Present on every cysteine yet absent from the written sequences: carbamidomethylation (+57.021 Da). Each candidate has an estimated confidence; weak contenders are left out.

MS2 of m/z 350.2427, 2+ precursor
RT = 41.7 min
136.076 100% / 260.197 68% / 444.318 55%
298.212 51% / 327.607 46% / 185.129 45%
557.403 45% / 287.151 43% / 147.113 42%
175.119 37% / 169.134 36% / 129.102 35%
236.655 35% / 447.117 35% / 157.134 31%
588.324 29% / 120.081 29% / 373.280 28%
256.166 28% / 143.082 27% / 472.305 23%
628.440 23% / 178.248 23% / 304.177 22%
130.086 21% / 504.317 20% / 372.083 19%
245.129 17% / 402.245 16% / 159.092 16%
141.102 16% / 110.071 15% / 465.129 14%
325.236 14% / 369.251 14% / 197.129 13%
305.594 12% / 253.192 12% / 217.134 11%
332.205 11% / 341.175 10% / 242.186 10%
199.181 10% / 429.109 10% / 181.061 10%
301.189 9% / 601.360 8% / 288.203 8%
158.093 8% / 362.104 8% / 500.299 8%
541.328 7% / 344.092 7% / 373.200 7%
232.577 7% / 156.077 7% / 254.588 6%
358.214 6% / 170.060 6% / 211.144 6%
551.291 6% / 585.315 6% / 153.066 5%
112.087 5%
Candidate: AALALLK
Conf.: near certain, 99%
Molecular formula: C33H62N8O8
Calculated monoisotopic mass: 698.4691 Da
Intensity explained: 33%
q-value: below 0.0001
Order not shown by the fragments: none
Marked peaks:
136.076 100% (n/a) / 260.197 68% (y_2) / 444.318 55% (y_4)
298.212 51% (LAL internal) / 327.607 46% (n/a) / 185.129 45% (n/a)
557.403 45% (y_5) / 287.151 43% (n/a) / 147.113 42% (y_1)
175.119 37% (n/a) / 169.134 36% (n/a) / 129.102 35% (y_1-H2O)
236.655 35% (n/a) / 447.117 35% (n/a) / 157.134 31% (n/a)
588.324 29% (n/a) / 120.081 29% (n/a) / 373.280 28% (y_3)
256.166 28% (b_3) / 143.082 27% (b_2) / 472.305 23% (n/a)
628.440 23% (y_6) / 178.248 23% (n/a) / 304.177 22% (n/a)
130.086 21% (y_1-NH3) / 504.317 20% (n/a) / 372.083 19% (n/a)
245.129 17% (n/a) / 402.245 16% (n/a) / 159.092 16% (n/a)
141.102 16% (n/a) / 110.071 15% (n/a) / 465.129 14% (n/a)
325.236 14% (n/a) / 369.251 14% (ALAL internal) / 197.129 13% (n/a)
305.594 12% (n/a) / 253.192 12% (n/a) / 217.134 11% (n/a)
332.205 11% (n/a) / 341.175 10% (n/a) / 242.186 10% (y_2-H2O)
199.181 10% (n/a) / 429.109 10% (n/a) / 181.061 10% (n/a)
301.189 9% (n/a) / 601.360 8% (n/a) / 288.203 8% (n/a)
158.093 8% (n/a) / 362.104 8% (n/a) / 500.299 8% (n/a)
541.328 7% (n/a) / 344.092 7% (n/a) / 373.200 7% (n/a)
232.577 7% (n/a) / 156.077 7% (n/a) / 254.588 6% (n/a)
358.214 6% (n/a) / 170.060 6% (n/a) / 211.144 6% (n/a)
551.291 6% (n/a) / 585.315 6% (n/a) / 153.066 5% (n/a)
112.087 5% (n/a)

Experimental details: Derived from Moorella thermoacetica ATCC 39073. For digestion, trypsin was used. Fragmentation was carried out by HCD, with Orbitrap Fusion Lumos as the instrument.